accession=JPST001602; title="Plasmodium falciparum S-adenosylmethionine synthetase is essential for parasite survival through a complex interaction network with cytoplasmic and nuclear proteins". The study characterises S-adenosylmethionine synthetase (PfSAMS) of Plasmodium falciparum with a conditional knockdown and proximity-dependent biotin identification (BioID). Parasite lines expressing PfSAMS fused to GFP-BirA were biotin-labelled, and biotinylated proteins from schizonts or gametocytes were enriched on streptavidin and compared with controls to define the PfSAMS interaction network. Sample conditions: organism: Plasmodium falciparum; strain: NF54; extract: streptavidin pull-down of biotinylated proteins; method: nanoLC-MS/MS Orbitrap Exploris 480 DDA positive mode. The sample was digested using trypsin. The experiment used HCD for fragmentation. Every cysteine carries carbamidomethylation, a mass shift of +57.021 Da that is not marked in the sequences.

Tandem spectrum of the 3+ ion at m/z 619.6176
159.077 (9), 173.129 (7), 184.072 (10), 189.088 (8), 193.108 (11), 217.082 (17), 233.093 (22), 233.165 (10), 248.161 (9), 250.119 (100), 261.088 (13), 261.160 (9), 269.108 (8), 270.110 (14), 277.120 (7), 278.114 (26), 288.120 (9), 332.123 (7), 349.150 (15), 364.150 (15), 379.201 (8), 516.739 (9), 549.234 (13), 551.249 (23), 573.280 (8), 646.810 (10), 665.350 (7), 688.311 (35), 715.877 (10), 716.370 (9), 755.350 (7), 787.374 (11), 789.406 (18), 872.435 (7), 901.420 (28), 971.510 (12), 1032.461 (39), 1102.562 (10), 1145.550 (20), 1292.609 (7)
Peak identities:
* 248.161 = y2 +TK
* 379.201 = y3 +M
* 551.249 = y5 +GD
* 688.311 = y6 +H
* 787.374 = y7 +V
* 901.420 = y8 +N
* 1032.461 = y9 +M
* 516.739 = y9++
* 1145.550 = y10 +L
* 573.280 = y10++
* 1292.609 = y11 +F
* 646.810 = y11++
* 278.114 = b2 +NY
* 349.150 = b3 +A
* 261.088 = b2-NH3
* 332.123 = b3-NH3
* 250.119 = a2
* 159.077 = int. AS
* 189.088 = int. SE-CO
* 217.082 = int. SE
* 233.165 = int. FL-CO
* 261.160 = int. FL
* 270.110 = int. ASE-H2O
* 277.120 = int. EF
* 288.120 = int. ASE
* 364.150 = int. SEF
Ranking:
  NYASEFLMNVHGDMTK	99%
Modifications: none
Matched intensity: 76%
Backbone bonds with an ion: 11 of 15
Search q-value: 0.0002